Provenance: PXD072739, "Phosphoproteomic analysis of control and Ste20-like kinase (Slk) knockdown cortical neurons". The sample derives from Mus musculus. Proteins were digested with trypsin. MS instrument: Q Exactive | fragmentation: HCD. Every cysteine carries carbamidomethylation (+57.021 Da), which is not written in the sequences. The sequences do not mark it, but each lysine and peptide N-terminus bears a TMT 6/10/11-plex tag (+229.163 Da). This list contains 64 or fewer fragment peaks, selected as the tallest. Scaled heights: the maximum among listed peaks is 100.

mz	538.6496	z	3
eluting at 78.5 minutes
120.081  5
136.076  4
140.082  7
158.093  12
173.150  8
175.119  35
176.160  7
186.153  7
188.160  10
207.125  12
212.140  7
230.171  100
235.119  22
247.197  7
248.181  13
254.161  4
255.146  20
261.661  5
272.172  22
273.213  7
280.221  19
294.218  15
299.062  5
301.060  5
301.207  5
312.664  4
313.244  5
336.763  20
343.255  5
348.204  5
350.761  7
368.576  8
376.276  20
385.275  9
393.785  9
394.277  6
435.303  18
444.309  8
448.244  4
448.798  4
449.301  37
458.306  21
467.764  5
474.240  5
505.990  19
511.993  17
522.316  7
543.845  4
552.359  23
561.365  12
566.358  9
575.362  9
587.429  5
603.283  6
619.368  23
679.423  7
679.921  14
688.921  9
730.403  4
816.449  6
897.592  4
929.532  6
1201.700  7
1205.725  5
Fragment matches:
175.119  y(1) +R
272.172  y(2) +P
522.316  y(4) +HL
261.661  y(4)++
619.368  y(5) +P
587.429  b(1) +K
294.218  b(1)++
350.761  b(2)++ +L
158.093  y(1)-NH3
254.161  y(2)-H2O
255.146  y(2)-NH3
730.403  y(6)-NH3
816.449  y(7)-H3PO4
929.532  y(8)-H3PO4
385.275  b(3)-H3PO4++
897.592  b(4)-H3PO4
449.301  b(4)-H3PO4++
566.358  b(6)-H3PO4++
505.990  precursor-H3PO4+++
348.204  int. PHL
230.171  intact tag
Matches:
  KLS[Phospho]QPHLPR [firm, 99%]
Precursor error: +3.1 ppm | Explained intensity: 47% | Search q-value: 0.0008 | Taxon: Mus musculus | Precursor neutral mass: 1612.927 Da